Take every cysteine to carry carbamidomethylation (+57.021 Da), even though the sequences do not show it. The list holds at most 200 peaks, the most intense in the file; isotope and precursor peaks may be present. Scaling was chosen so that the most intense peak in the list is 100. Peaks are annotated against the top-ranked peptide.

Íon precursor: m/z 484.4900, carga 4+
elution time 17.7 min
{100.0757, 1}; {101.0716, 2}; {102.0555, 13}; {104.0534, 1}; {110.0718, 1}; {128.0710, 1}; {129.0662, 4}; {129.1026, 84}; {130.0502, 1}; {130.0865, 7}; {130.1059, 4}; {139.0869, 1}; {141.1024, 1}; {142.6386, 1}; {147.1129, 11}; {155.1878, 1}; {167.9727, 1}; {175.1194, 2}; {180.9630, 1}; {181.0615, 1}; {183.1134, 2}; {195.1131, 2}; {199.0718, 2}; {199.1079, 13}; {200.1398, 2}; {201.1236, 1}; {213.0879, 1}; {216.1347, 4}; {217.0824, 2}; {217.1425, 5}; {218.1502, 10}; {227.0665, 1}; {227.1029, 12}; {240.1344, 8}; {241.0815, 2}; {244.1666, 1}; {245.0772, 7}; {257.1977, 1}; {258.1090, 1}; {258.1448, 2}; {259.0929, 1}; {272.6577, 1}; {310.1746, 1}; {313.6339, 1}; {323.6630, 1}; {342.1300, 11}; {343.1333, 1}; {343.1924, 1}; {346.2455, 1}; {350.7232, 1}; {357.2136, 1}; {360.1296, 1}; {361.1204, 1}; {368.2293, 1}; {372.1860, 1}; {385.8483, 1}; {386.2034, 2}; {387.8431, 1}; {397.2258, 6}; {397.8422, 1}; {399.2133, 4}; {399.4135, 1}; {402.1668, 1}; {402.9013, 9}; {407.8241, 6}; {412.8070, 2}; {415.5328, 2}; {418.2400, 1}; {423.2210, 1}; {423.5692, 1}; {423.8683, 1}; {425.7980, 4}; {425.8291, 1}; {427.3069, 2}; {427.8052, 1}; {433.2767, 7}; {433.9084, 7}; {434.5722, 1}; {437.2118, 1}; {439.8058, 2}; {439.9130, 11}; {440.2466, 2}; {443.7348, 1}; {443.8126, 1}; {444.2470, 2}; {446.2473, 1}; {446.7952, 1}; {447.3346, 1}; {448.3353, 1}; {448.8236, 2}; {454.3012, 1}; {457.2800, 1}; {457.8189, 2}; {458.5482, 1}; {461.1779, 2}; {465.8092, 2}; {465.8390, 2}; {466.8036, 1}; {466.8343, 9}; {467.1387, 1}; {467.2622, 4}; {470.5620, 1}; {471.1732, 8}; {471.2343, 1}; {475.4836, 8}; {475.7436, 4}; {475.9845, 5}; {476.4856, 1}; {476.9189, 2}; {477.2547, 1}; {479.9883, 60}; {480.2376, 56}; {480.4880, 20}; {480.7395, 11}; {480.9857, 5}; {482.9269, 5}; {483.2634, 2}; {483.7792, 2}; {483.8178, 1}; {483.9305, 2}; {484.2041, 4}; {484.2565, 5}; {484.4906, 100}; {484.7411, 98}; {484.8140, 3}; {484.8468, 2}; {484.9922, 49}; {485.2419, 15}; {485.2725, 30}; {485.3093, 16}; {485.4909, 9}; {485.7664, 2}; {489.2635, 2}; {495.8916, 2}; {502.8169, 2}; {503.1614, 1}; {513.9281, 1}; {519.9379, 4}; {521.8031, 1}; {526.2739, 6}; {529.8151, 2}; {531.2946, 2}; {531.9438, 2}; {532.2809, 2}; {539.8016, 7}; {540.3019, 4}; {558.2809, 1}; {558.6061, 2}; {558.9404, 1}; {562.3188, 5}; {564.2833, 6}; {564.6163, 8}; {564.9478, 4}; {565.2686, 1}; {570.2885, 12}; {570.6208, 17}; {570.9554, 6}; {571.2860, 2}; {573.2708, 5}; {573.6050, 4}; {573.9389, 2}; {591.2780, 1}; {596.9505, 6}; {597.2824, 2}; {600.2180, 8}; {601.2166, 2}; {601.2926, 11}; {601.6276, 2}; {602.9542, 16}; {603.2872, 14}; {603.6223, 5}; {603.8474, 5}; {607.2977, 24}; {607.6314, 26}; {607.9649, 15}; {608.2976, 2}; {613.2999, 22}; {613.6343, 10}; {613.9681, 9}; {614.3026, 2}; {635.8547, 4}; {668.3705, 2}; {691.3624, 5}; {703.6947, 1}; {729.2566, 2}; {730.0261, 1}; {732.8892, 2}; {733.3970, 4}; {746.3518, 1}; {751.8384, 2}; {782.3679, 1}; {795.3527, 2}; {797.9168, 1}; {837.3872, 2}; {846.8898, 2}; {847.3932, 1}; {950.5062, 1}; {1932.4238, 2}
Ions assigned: 147.1129 (y1 +K), 218.1502 (y2 +A), 346.2455 (y3 +K), 433.2767 (y4 +S), 217.1425 (y4²⁺), 562.3188 (y5 +E), 691.3624 (y6 +E), 950.5062 (y8 +KM), 539.8016 (y9²⁺ +K), 603.8474 (y10²⁺ +K), 402.9013 (y10³⁺), 668.3705 (y11²⁺ +E), 732.8892 (y12²⁺ +E), 531.9438 (y13³⁺ +E), 570.2885 (y14³⁺ +D), 613.2999 (y15³⁺ +E), 227.1029 (b2 +PE), 342.1300 (b3 +D), 471.1732 (b4 +E), 600.2180 (b5 +E), 729.2566 (b6 +E), 415.5328 (b10³⁺), 458.5482 (b11³⁺ +E), 751.8384 (b12²⁺ +E), 795.3527 (b13²⁺ +S), 573.2708 (b14³⁺ +K), 596.9505 (b15³⁺ +A), 129.1026 (y1-H2O), 130.0865 (y1-NH3), 200.1398 (y2-H2O), 201.1236 (y2-NH3), 272.6577 (y5-H2O²⁺), 199.1079 (a2), 479.9883 (precursor-H2O⁴⁺), 480.2376 (precursor-NH3⁴⁺), 484.4906 (precursor⁴⁺), 199.0718 (int ES-H2O), 216.1347 (int SK), 217.0824 (int ES), 227.0665 (int ED-H2O), 240.1344 (int EK-H2O), 241.0815 (int EE-H2O), 245.0772 (int ED), 257.1977 (int KK), 258.1448 (int EK), 259.0929 (int EE), 503.1614 (int EDEE), 102.0555 (imm E), 104.0534 (imm M), 130.1059 (y1-H2O 13C), 343.1333 (b3 13C), 480.4880 (precursor-NH3⁴⁺ 13C), 480.7395 (precursor-NH3⁴⁺ 13C2), 480.9857 (precursor-NH3⁴⁺ 13C3), 484.7411 (precursor⁴⁺ 13C), 484.9922 (precursor⁴⁺ 13C2), 485.2419 (precursor⁴⁺ 13C3), 532.2809 (y13³⁺ 13C), 540.3019 (y9²⁺ 13C), 570.6208 (y14³⁺ 13C), 570.9554 (y14³⁺ 13C2), 571.2860 (y14³⁺ 13C3), 573.6050 (b14³⁺ 13C), 573.9389 (b14³⁺ 13C2), 597.2824 (b15³⁺ 13C), 601.2166 (b5 13C), 613.6343 (y15³⁺ 13C), 613.9681 (y15³⁺ 13C2), 614.3026 (y15³⁺ 13C3), 733.3970 (y12²⁺ 13C)
First choice: PEDEEEKKKMEESKAK
ID confidence: very strong, 99%
Modified residues: none
Matched intensity: 66%
Backbone bonds with an ion: 14 of 15
Protein match: Heat shock protein HSP 90-beta (HSP90AB1, P08238)
Measured neutral mass: 1933.931 Da
Residues whose order the peaks leave open: K9-M10

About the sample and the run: The material is from Homo sapiens. Recorded for this sample: strain: K562; material: cytoplasmic fraction; extract: total protein; method: nanoLC-MS/MS Q Exactive Plus, data-dependent. Ion dissociation was performed by HCD.